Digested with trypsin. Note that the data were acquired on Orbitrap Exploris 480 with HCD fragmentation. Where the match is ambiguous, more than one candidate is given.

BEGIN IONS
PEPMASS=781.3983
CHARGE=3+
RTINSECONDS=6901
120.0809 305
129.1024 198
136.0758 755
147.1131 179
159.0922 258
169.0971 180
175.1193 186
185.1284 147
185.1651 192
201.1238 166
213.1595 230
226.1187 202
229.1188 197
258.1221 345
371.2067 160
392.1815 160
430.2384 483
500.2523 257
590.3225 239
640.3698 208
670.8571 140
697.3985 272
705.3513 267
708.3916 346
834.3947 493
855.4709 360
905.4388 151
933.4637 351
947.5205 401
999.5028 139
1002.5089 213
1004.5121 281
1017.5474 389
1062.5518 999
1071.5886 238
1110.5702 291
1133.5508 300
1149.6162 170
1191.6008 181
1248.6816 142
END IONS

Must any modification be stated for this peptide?
No, none.

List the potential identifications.
HLMVNIPAAYVEAVEDGSVATR, 99%

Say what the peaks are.
136.0758 [imm. Y]; 834.3947 [y8]; 947.5205 [b9]; 933.4637 [y9]; 708.3916 [b6]; 1133.5508 [y11]; 1110.5702 [b10]; 1004.5121 [y10]; 705.3513 [y7]; 590.3225 [y6]; 175.1193 [y1]; 392.1815 [int. YVE]; 905.4388 [b17++]

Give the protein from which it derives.
L,D-TPase catalytic domain-containing protein (RL1618A, Q1MIU6, Rhizobium johnstonii), residues 198 to 219; number of other genes with the same peptide: 8.

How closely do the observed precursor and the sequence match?
By calculation the m/z is 781.3985, which means an error of -0.2 ppm.